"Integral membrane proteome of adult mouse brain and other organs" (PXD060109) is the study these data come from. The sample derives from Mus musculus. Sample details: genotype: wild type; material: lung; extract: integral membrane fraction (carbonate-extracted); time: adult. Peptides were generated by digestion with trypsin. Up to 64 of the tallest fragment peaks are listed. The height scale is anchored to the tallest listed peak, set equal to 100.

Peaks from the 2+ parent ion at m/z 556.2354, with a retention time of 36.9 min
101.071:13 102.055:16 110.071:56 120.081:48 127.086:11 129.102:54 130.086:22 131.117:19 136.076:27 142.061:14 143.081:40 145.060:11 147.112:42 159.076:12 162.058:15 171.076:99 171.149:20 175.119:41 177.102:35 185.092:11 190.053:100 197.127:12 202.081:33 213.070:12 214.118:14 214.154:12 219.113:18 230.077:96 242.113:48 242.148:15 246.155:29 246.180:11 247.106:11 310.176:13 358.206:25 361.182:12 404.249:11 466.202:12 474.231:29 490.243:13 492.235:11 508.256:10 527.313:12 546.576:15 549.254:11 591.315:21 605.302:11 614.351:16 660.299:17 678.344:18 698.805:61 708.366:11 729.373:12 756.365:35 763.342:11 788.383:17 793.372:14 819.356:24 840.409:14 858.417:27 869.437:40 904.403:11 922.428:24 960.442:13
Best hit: [+42.0106]-M[+15.9949]EDSPTM[+15.9949]VK (confident)
Theoretical neutral mass: 1110.4573 Da
Intensity explained: 25%
Cleavages seen: 6 of 8
Source protein: Urea transporter 1 (Slc14a1, Q8VHL0)
Position in protein: 1-9
Precursor neutral mass: 1110.456 Da
Fragment annotation:
101.071 13 unassigned
102.055 16 immonium E
110.071 56 unassigned
120.081 48 unassigned
127.086 11 unassigned
129.102 54 y1-H2O
130.086 22 y1-NH3
131.117 19 unassigned
136.076 27 unassigned
142.061 14 unassigned
143.081 40 unassigned
145.060 11 unassigned
147.112 42 y1
159.076 12 unassigned
162.058 15 a1
171.076 99 unassigned
171.149 20 unassigned
175.119 41 unassigned
177.102 35 unassigned
185.092 11 unassigned
190.053 100 b1
197.127 12 unassigned
202.081 33 unassigned
213.070 12 unassigned
214.118 14 unassigned
214.154 12 unassigned
219.113 18 unassigned
230.077 96 unassigned
242.113 48 unassigned
242.148 15 unassigned
246.155 29 unassigned
246.180 11 y2
247.106 11 unassigned
310.176 13 unassigned
358.206 25 unassigned
361.182 12 unassigned
404.249 11 unassigned
466.202 12 unassigned
474.231 29 unassigned
490.243 13 unassigned
492.235 11 unassigned
508.256 10 unassigned
527.313 12 y5-CH4SO
546.576 15 unassigned
549.254 11 unassigned
591.315 21 y5
605.302 11 unassigned
614.351 16 y6-CH4SO
660.299 17 unassigned
678.344 18 y6
698.805 61 unassigned
708.366 11 unassigned
729.373 12 y7-CH4SO
756.365 35 unassigned
763.342 11 unassigned
788.383 17 unassigned
793.372 14 y7
819.356 24 unassigned
840.409 14 unassigned
858.417 27 y8-CH4SO
869.437 40 unassigned
904.403 11 y8-H2O
922.428 24 unassigned
960.442 13 unassigned